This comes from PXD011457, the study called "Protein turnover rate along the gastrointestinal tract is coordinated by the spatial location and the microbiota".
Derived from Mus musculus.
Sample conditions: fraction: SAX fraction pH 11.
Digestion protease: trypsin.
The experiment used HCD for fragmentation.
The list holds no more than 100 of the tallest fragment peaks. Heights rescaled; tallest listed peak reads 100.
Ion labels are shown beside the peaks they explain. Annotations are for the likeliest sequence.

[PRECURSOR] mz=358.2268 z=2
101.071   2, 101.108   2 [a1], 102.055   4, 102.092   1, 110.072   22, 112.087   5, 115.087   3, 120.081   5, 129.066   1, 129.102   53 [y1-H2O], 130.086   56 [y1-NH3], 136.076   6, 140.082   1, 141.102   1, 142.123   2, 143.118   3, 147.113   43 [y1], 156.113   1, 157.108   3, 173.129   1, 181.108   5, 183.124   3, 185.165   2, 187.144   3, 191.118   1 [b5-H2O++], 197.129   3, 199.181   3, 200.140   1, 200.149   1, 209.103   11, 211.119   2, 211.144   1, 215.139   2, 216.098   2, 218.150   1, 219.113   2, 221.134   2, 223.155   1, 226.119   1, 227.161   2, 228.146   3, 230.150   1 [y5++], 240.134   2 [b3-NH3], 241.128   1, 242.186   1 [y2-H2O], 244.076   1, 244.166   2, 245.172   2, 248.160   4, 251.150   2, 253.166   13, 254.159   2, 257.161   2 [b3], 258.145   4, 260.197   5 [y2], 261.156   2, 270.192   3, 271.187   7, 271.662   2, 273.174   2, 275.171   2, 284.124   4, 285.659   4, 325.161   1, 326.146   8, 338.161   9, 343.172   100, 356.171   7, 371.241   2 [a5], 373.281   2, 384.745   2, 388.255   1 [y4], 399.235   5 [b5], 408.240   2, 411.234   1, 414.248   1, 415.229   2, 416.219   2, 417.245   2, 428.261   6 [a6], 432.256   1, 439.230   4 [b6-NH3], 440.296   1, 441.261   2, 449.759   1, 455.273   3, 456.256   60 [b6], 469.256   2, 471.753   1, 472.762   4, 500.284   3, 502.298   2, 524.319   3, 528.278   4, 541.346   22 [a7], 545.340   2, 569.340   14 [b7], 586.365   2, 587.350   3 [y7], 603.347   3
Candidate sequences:
1) KGAAAGLK | 0.60